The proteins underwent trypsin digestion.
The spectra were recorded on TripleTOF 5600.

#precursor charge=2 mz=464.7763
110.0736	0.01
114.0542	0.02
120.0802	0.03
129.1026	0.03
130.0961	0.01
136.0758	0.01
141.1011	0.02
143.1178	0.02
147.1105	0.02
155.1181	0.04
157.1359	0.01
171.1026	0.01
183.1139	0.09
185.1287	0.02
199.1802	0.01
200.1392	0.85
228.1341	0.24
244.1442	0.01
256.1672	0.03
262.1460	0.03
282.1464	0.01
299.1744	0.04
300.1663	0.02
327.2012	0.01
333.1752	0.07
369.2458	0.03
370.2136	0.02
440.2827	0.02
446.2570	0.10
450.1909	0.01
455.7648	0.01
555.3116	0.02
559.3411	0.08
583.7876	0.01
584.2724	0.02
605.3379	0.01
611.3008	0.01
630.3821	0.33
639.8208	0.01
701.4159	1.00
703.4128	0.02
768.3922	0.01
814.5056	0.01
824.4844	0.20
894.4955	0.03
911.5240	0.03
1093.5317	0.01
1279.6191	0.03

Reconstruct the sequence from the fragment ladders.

The precursor has m/z 464.7763 and charge 2+, which gives a neutral mass of 927.538 Da.

y series, read from the C-terminus, beginning at water plus a proton (19.018):
y1 147.1105: +128.0927 = K
y 333.1752: +186.0647 = a gap consistent with W, or A + D, or E + G
y 446.2570: +113.0818 = L/I
y 559.3411: +113.0841 = L/I
y 630.3821: +71.0410 = A
y 701.4159: +71.0338 = A
y 814.5056: +113.0897 = L/I
From the end of the y ladder to the whole peptide (MH+): 114.04 = N

b series (read from the N-terminus; start 1.007, a proton):
b2 228.1341: +227.1268 = a gap consistent with A + R, or L/I + N, or Q + V
b3 299.1744: +71.0403 = A
b4 370.2136: +71.0392 = A

From these steps alone: NLAALL[186.0647 Da]K. L stands for leucine or isoleucine, which have the same mass.

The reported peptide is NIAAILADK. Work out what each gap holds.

186.0647 Da is AD, whose residues add up to 186.064.
Peptide mass: 927.539 Da (calculated).

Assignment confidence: 0.99
Fragment ions: y1 = 147.1105 | y3 = 333.1752 | y4 = 446.2570 | y5 = 559.3411 | y6 = 630.3821 | y7 = 701.4159 | y8 = 814.5056 | b2 = 228.1341 | b3 = 299.1744 | b4 = 370.2136 | y1-18 = 129.1026 | b3-17 = 282.1464 | a2 = 200.1392 | parent-18^2 = 455.7648 | internal-IA = 185.1287 | internal-IAA = 256.1672 | internal-IAAI = 369.2458